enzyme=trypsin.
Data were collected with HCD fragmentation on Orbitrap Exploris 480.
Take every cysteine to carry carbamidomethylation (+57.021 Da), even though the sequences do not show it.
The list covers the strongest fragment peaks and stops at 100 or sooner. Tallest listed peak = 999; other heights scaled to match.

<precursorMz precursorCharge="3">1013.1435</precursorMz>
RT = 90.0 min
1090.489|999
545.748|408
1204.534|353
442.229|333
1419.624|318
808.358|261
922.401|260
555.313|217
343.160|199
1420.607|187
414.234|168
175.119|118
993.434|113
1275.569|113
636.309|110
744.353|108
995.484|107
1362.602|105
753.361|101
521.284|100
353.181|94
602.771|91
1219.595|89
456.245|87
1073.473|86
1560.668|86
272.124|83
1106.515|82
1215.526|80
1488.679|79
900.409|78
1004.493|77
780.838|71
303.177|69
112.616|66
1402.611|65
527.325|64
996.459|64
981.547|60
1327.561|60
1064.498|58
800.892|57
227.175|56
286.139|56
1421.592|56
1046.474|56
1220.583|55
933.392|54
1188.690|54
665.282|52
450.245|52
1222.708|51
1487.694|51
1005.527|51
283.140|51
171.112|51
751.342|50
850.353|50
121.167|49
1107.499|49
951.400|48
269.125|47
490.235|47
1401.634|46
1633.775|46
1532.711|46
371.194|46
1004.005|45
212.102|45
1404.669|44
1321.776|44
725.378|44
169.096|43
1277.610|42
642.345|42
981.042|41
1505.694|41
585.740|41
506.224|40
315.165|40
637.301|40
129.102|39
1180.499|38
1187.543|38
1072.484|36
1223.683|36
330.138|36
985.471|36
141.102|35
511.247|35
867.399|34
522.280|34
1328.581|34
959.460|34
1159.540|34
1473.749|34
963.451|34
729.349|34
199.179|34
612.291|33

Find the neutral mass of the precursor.
M = (m/z − 1.00728) × 3 = 3036.409 Da.

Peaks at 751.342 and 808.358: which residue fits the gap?
It works out to 57.016, which fits glycine (G) (residue mass 57.021).

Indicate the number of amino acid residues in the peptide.
The peptide has 30 residues.

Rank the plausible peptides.
VADGVISTSEM(+15.99)IGQTLGSANPANGDDAFQR, probability 99%

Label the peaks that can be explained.
internal PA-CO 141.102, internal PA 169.096, b2 171.112, y1 175.119, internal NP 212.102, internal DGV 272.124, internal ANP 283.140, b3 286.139, y2 303.177, a4 315.165, internal GSAN 330.138, b4 343.160, a5 414.234, b5 442.229, y3 450.245, y4 521.284, y10 2+ 545.748, b6 555.313, y11 2+ 602.771, y5 636.309, b7 642.345, b8-H2O 725.378, y6 751.342, y7 808.358, y8 922.401, b10 959.460, y9 993.434, y10-H2O 1072.484, y10-NH3 1073.473, y10 1090.489, y11 1204.534, b12 1219.595, y12 1275.569, y13 1362.602, b14 1404.669, y14 1419.624, b15-H2O 1487.694, b15-NH3 1488.679, y15 1532.711

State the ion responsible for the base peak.
m/z 1090.489 represents y10, namely the last 10 residues (PANGDDAFQR), charge 1+.